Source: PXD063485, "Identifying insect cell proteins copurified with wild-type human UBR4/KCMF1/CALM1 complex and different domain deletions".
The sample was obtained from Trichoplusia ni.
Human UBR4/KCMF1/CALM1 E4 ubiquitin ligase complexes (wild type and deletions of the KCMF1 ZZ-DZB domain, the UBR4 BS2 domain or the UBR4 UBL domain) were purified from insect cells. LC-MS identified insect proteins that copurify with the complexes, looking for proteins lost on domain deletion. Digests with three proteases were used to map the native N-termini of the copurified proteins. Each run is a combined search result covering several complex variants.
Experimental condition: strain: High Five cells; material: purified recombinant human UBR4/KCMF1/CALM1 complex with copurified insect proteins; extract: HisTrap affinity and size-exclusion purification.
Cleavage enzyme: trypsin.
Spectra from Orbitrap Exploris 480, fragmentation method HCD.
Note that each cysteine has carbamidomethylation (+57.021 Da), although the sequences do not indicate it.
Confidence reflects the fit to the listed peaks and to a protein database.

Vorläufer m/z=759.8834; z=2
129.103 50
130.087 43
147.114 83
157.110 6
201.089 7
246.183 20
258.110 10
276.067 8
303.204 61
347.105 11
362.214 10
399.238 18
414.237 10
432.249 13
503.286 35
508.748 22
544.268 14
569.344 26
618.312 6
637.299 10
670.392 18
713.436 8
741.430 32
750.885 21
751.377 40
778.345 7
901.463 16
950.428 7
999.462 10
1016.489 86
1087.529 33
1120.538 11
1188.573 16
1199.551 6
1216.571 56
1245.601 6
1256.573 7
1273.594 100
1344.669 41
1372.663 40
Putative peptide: RLEGLTACDAEGVK, high, 99%
Formula: C62H107N19O23S | Monoisotopic mass: 1517.7508 Da | Bonds covered: 10 of 13 | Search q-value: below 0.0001 | Neutral mass: 1517.752 Da | Order not shown by the fragments: R1-E3, G4-L5
Identified fragments: 1273.594 = b12, 1016.489 = b9, 147.114 = y1, 303.204 = y3, 1216.571 = b11, 129.103 = y1-18, 130.087 = y1-17, 1344.669 = a13, 751.377 = parent-17^2+, 1372.663 = b13, 503.286 = y5, 1087.529 = b10, 741.430 = b7, 569.344 = b5, 508.748 = b9^2+, 750.885 = parent-18^2+, 246.183 = y2, 670.392 = b6, 399.238 = b3, 1188.573 = a11, 901.463 = b8, 544.268 = b10^2+, 432.249 = y4, 1120.538 = y11, 347.105 = internal-ACD, 999.462 = b9-17, 414.237 = y4-18, 637.299 = b12^2+, 362.214 = b7-18^2+, 258.110 = internal-AEG, 713.436 = a7, 276.067 = internal-CD, 1256.573 = b12-17, 201.089 = internal-AE, 778.345 = y7, 950.428 = y9, 1199.551 = b11-17, 618.312 = y6, 1245.601 = a12